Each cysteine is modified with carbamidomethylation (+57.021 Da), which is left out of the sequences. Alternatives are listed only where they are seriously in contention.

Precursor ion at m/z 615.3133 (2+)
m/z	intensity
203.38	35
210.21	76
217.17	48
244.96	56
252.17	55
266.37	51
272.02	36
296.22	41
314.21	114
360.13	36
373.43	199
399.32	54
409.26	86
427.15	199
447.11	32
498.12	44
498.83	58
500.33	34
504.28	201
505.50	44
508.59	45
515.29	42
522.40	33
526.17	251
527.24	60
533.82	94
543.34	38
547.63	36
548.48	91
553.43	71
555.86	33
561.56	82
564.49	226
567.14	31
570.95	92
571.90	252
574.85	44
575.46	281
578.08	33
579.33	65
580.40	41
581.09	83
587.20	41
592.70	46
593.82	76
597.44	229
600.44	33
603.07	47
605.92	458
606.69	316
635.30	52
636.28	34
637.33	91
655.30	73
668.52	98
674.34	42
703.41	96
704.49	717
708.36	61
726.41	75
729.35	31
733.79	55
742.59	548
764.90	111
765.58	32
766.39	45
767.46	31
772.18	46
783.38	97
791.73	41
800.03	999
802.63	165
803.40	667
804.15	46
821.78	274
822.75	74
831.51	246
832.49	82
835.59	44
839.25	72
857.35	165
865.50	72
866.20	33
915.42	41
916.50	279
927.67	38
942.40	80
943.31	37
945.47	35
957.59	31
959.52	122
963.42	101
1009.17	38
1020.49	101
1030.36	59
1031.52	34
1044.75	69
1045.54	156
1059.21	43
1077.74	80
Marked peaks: y_2 = 210.21, y_3 = 373.43, y_4 = 504.28, y_5 = 575.46, y_6 = 704.49, y_7 = 803.40, y_8 = 916.50, y_9 = 1045.54, y_10^2 = 571.90, b_3 = 314.21, b_4 = 427.15, b_5 = 526.17, b_6 = 655.30, b_7 = 726.41, b_8 = 857.35, b_9 = 1020.49, b_3-H2O = 296.22, b_4-H2O = 409.26, b_6-H2O = 637.33, b_7-H2O = 708.36, a_4 = 399.32, precursor-H2O^2 = 605.92, b_5 M+1 = 527.24
Putative IDs:
1) SPELVEAMYGK[Label:13C(6)] - 99%
Formula: C48[13C]6H86N12O18S; Precursor error: +1.3 ppm; Intensity explained: 41%; Bond coverage: 9 of 10; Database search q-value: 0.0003; Protein match: Ataxin-10 (Atxn10, P28658); Residues: 227-237; Residues the ladder does not order: G10-K11

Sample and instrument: Sample species: Mus musculus. Conditions of this sample: strain: TtT/GF; material: cultured cells; silac mix: vehicle (light) and SB431542 TGFβ receptor I inhibitor (heavy); fraction: fraction 3. The protease used was trypsin. Mass spectrometer: LTQ Orbitrap. Fragments were measured at unit resolution, so match them within 0.5 m/z.